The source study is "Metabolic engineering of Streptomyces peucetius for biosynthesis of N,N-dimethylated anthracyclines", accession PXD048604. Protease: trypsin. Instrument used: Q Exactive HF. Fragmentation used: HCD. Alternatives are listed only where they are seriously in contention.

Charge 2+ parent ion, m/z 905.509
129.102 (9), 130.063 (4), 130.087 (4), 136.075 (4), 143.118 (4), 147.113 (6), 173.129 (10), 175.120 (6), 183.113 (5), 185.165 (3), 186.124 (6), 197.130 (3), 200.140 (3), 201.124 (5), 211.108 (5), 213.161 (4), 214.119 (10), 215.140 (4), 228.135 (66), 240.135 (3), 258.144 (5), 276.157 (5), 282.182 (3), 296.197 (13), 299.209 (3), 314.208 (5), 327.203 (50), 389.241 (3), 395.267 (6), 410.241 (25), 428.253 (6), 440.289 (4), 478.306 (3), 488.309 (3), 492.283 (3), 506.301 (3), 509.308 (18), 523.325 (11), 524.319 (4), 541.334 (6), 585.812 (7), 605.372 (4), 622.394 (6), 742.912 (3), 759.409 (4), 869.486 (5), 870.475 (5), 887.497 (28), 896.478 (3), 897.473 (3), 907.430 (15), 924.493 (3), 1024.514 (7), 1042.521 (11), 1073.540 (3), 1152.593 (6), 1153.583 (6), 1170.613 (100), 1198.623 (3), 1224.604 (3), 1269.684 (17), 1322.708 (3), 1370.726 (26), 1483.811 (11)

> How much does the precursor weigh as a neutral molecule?
1809.003 Da, i.e. (m/z − 1.00728) × 2.

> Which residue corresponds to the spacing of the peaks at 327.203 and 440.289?
The match is leucine or isoleucine (L/I): gap 113.086, residue mass 113.084.

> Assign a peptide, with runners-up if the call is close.
1. INVLTVPADQRDVLEK - very strong, 99%

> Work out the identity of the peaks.
129.102 (y1-H2O), 130.087 (y1-NH3), 147.113 (y1), 173.129 (int(TV-CO)), 183.113 (int(TV-H2O)), 185.165 (int(VL-CO)), 186.124 (int(NV-CO)), 197.130 (int(VP)), 200.140 (a2), 201.124 (int(TV)), 211.108 (b2-NH3), 213.161 (int(VL)), 214.119 (int(NV)), 215.140 (int(LT)), 228.135 (b2), 258.144 (y2-H2O), 276.157 (y2), 296.197 (int(VLT-H2O)), 299.209 (a3), 314.208 (int(VLT)), 327.203 (b3), 389.241 (y3), 428.253 (int(NVLT)), 440.289 (b4), 488.309 (y4), 523.325 (b5-H2O), 541.334 (b5), 585.812 (y10^2), 622.394 (b6-H2O), 869.486 (y7-H2O), 870.475 (y7-NH3), 887.497 (y7), 1152.593 (y10-H2O), 1153.583 (y10-NH3), 1170.613 (y10), 1269.684 (y11), 1322.708 (b12), 1370.726 (y12), 1483.811 (y13)

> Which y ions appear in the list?
y1, y2, y3, y4, y7, y10, y11, y12 and y13.